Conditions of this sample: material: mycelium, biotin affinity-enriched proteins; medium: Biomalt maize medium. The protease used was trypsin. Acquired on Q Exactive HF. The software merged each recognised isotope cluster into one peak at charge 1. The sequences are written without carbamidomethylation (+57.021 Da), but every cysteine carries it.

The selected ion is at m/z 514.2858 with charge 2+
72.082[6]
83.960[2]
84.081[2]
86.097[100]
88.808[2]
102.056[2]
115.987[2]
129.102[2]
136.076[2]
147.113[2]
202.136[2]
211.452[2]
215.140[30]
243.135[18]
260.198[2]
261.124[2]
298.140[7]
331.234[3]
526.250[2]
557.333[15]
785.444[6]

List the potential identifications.
  IELDPEAIK (confidence 99%)

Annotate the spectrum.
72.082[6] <n/a>
83.960[2] <n/a>
84.081[2] <immonium K-NH3>
86.097[100] <immonium L/I>
88.808[2] <n/a>
102.056[2] <immonium E>
115.987[2] <n/a>
129.102[2] <y1-H2O>
136.076[2] <n/a>
147.113[2] <y1>
202.136[2] <n/a>
211.452[2] <n/a>
215.140[30] <a2>
243.135[18] <b2>
260.198[2] <y2>
261.124[2] <n/a>
298.140[7] <internal-PEA>
331.234[3] <y3>
526.250[2] <n/a>
557.333[15] <y5>
785.444[6] <y7>

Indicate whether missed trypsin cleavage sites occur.
None.